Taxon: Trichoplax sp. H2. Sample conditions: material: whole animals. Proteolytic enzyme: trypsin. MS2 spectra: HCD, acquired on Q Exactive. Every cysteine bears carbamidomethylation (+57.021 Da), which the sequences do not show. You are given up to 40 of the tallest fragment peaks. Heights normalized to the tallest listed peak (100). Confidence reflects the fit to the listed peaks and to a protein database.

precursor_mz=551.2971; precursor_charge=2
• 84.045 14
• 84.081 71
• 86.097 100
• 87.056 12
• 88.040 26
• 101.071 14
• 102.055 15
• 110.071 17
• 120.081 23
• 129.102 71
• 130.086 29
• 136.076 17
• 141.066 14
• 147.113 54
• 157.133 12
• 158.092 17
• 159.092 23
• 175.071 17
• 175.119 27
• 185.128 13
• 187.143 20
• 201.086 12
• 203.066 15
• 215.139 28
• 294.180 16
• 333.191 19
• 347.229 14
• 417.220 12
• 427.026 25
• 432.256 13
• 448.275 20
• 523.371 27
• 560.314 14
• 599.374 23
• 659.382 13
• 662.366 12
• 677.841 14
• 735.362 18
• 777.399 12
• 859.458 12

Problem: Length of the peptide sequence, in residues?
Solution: 10 residues long.

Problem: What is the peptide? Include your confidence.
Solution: ELAEVQSAVR
How sure: 99%

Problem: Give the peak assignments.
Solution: 86.097 is immonium L/I; 215.139 is a2; 175.119 is y1; 158.092 is y1-NH3; 102.055 is a1; 560.314 is y5; 101.071 is immonium Q; 84.045 is immonium E-H2O; 432.256 is y4; 659.382 is y6; 859.458 is y8

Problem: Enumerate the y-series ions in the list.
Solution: y1, y4, y5, y6 and y8.

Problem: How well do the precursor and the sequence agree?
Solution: The error is -2.7 ppm, given a calculated m/z of 551.2986.

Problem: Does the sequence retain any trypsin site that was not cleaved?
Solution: Missed sites: 0.

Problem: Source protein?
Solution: Aminotransferase class I/classII large domain-containing protein (TRIADDRAFT_60600, B3S8N3, Trichoplax adhaerens), residues 222 to 231.